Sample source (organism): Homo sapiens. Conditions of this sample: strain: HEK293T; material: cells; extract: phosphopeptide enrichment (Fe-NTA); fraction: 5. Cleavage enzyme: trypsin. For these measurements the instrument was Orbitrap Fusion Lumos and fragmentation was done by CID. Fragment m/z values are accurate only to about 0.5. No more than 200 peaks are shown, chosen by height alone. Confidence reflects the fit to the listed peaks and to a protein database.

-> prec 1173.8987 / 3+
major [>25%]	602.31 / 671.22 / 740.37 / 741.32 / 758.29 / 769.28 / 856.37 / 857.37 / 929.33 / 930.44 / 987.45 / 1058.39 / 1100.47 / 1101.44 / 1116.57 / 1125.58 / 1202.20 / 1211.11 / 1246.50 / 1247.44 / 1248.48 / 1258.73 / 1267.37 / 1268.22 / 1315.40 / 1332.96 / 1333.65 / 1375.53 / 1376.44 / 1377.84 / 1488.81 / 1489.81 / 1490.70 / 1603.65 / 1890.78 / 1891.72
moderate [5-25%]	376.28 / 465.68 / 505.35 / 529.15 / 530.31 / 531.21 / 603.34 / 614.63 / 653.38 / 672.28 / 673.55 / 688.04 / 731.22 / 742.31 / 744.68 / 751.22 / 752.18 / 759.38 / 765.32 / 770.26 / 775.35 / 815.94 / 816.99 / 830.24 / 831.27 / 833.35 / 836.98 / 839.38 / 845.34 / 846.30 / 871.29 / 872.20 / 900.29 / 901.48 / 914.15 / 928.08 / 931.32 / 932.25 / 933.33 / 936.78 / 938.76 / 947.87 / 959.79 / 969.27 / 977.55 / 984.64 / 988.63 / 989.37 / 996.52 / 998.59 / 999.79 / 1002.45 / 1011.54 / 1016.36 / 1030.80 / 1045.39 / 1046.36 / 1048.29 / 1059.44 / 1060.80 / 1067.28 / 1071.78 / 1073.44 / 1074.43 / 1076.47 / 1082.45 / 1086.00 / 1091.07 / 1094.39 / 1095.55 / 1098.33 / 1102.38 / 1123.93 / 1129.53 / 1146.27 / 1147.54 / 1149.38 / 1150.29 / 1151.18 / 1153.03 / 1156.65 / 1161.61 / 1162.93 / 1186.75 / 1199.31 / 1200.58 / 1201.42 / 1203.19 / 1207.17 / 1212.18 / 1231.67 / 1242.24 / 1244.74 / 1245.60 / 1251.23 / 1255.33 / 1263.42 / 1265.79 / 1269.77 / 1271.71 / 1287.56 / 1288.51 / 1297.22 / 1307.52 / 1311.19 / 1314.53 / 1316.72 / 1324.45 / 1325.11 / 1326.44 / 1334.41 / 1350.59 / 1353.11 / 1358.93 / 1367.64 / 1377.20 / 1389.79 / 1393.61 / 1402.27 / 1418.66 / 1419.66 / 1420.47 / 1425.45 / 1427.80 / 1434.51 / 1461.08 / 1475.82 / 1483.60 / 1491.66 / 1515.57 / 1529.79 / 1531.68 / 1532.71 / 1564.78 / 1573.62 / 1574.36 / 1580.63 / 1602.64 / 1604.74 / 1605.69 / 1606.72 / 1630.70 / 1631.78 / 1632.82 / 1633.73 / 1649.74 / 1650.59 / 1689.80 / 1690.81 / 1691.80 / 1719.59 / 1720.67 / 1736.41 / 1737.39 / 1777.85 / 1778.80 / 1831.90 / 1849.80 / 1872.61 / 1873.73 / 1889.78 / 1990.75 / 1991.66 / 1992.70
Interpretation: [TMT6plex]-EGISDVVEGMELNSSITSQDVLMSS[Phospho]PEK[TMT6plex]
Est. probability: 98%
Modifications: a TMT 6/10/11-plex tag on the N-terminus, phosphorylation on S25 and a TMT 6/10/11-plex tag on K28; Elemental formula: C139[13C]8H246N33[15N]2O57PS2; Share of listed intensity explained: 33%; Bonds covered: 19 of 27; Precursor neutral mass: 3518.674 Da; Residues the ladder does not order: E1-I3, S4-D5, G9-M10, S15-I16, S18-Q19, D20-V21
Peaks accounted for: 376.28 -> y1, 505.35 -> y2, 529.15 -> b3, 602.31 -> y3, 603.34 -> y3 iso1, 731.22 -> b5, 758.29 -> y5-H3PO4, 759.38 -> y5-H3PO4 iso1, 765.32 -> y11(2+), 769.28 -> y4, 770.26 -> y4 iso1, 815.94 -> y12(2+), 839.38 -> y5-NH3, 845.34 -> b14(2+), 856.37 -> y5, 857.37 -> y5 iso1, 929.33 -> b7, 930.44 -> b7 iso1, 969.27 -> y6-H2O, 987.45 -> y6, 988.63 -> y6 iso1, 1002.45 -> y7-H3PO4, 1016.36 -> y16(2+), 1058.39 -> b8, 1059.44 -> b8 iso1, 1073.44 -> y17(2+), 1082.45 -> y7-H2O, 1100.47 -> y7, 1101.44 -> y7 iso1, 1231.67 -> y20(2+), 1246.50 -> b10, 1267.37 -> b22(2+), 1314.53 -> y9, 1332.96 -> b23(2+), 1375.53 -> b11, 1376.44 -> b24(2+), 1529.79 -> y11, 1602.64 -> b13, 1630.70 -> y12, 1689.80 -> b14, 1889.78 -> b16